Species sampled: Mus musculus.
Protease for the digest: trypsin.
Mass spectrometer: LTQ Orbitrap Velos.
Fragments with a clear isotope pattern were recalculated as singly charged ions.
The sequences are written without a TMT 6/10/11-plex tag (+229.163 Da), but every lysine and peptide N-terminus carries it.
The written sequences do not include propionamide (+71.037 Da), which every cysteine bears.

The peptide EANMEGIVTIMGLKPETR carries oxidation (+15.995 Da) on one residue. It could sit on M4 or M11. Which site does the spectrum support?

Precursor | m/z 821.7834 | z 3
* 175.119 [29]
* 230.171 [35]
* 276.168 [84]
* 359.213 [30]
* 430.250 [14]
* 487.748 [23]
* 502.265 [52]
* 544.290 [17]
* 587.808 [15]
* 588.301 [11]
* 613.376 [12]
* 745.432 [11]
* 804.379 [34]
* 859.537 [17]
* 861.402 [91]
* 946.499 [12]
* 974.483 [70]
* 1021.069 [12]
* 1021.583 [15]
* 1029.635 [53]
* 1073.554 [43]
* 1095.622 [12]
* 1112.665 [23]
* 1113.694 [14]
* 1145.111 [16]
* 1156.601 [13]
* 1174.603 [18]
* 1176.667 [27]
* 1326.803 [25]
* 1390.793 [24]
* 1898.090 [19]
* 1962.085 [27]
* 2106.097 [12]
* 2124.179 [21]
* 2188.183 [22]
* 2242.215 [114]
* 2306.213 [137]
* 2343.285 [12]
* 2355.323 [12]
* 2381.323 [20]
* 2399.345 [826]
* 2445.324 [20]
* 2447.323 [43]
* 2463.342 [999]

The modification must be on M11, not on M4, to fit b6 at 861.402, b7 at 974.483 and b8 at 1073.554. Result: site M11, EANMEGIVTIM[Oxidation]GLKPETR.

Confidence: very strong, 99%
Interpreted peaks:
- 175.119: y1
- 276.168: y2
- 502.265: y4
- 1029.635: y7
- 1176.667: y8
- 1390.793: y10
- 745.432: y11^2
- 359.213: b1
- 430.250: b2
- 544.290: b3
- 804.379: b5
- 861.402: b6
- 974.483: b7
- 1073.554: b8
- 1174.603: b9
- 1962.085: b14
- 2188.183: b16
- 1145.111: b17^2
- 1112.665: y8-64
- 1326.803: y10-64
- 1156.601: b9-18
- 1898.090: b14-64
- 1021.069: b15-18^2
- 2124.179: b16-64
- 2463.342: prec
- 230.171: tag ion